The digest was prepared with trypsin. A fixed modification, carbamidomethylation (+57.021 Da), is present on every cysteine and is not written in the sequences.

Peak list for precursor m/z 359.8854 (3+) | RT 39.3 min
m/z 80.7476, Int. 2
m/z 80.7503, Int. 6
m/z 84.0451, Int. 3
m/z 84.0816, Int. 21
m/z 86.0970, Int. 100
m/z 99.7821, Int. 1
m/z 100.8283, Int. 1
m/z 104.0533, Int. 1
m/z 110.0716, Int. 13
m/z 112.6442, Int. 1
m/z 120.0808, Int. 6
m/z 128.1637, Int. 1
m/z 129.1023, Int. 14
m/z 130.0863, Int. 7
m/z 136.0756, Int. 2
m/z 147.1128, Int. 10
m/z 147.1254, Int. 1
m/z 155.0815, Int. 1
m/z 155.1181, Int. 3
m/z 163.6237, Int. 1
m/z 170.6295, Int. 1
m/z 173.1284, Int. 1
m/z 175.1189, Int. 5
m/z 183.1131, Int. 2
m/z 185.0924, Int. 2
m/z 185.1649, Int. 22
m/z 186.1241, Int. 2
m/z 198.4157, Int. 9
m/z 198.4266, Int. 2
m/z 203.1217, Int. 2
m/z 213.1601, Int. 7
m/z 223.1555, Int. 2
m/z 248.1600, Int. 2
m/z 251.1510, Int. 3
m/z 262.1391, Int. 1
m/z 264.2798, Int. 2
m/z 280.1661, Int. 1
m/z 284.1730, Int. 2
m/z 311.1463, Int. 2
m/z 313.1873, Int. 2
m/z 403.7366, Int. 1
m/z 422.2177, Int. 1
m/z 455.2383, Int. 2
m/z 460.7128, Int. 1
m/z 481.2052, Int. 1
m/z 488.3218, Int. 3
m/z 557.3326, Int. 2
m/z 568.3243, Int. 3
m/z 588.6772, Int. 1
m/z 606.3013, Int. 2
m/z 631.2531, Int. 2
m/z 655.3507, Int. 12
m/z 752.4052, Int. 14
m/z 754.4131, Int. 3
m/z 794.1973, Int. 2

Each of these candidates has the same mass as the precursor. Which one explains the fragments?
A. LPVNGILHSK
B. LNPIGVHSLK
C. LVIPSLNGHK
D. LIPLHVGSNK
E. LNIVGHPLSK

Option: C; peptide: LVIPSLNGHK. Ion matches (b and y): 1 for A, 1 for B, 7 for C, 2 for D and 1 for E.

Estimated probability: 0.99
Matched peaks: imm K-17 84.0816, imm L/I 86.0970, imm H 110.0716, y1-18 129.1023, y1-17 130.0863, y1 147.1128, int. PS 185.0924, a2 185.1649, b2 213.1601, y2 284.1730, int. LNGH 422.2177, y4 455.2383, y5 568.3243, int. PSLNGH 606.3013, y6 655.3507, y7 752.4052